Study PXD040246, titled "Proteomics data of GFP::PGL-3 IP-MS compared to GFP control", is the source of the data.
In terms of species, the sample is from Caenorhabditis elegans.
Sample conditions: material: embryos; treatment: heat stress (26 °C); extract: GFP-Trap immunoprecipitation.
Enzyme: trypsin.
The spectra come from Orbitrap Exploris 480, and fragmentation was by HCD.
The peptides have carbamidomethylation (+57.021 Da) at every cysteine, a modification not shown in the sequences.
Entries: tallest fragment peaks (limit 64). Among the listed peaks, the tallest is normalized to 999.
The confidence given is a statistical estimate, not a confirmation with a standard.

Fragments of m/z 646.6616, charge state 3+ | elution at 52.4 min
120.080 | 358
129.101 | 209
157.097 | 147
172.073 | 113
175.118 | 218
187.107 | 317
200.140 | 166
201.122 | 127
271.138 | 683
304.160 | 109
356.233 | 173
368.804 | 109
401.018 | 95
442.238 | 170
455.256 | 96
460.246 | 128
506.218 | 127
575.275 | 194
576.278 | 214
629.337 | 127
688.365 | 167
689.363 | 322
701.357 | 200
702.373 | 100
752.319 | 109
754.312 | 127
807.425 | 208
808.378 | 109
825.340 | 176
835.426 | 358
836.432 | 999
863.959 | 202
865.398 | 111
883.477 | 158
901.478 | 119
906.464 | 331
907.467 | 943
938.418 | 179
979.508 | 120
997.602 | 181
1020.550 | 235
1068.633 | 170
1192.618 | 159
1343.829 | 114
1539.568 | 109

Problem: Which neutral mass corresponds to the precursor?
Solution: The calculation (m/z − 1.00728) × 3 returns 1936.963 Da.

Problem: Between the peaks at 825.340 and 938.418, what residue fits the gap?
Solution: Delta = 113.078; match: leucine or isoleucine (L/I) (residue mass 113.084).

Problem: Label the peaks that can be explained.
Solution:
175.12: y1
304.16: y2
442.24: b8-H2O 2+
506.22: y4
701.36: b6
825.34: y7
883.48: b8-H2O
901.48: b8
938.42: y8

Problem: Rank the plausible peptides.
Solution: KLCADIISVLAM[+15.9949]TSDER (confident)

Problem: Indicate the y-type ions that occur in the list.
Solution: y1, y2, y4, y7 and y8.